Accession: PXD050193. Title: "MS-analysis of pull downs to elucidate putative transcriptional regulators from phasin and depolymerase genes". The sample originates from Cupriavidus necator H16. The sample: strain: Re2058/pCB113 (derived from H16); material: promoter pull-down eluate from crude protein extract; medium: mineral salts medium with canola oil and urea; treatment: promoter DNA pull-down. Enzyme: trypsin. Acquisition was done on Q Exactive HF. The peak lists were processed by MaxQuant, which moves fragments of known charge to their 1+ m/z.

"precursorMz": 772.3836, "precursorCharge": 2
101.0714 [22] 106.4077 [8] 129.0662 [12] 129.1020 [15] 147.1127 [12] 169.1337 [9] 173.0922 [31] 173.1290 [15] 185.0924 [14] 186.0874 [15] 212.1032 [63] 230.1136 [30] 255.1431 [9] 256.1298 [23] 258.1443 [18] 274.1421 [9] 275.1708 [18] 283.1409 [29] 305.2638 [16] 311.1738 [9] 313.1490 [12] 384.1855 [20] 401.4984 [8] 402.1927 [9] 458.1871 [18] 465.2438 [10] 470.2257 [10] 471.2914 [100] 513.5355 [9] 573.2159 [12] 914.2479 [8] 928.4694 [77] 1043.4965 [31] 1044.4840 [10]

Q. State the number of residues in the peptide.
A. 16 residues in total.

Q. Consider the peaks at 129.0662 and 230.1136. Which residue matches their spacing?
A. The residue mass of threonine (T) is 101.0477, which matches the gap of 101.0474.

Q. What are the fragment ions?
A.
- a(2)+, 101.0714
- b(2)+, 129.0662
- y(1)-H2O+, 129.1020
- y(1)+, 147.1127
- AT internal, 173.0922
- PS internal, 185.0924
- b(3)-H2O+, 212.1032
- b(3)+, 230.1136
- y(2)-NH3+, 258.1443
- y(2)+, 275.1708
- b(4)-H2O+, 283.1409
- b(5)-H2O+, 384.1855
- b(5)+, 402.1927
- PSTGD internal, 458.1871
- y(4)+, 471.2914
- y(9)+, 928.4694
- y(10)+, 1043.4965

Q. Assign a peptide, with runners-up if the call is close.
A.
#1 GATATVDPSTGDPVQK [firm]

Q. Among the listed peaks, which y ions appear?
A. y1, y2, y4, y9 and y10.

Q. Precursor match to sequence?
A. Using the theoretical m/z of 772.3836, one obtains an error of +0.1 ppm.

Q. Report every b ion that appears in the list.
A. b2, b3 and b5.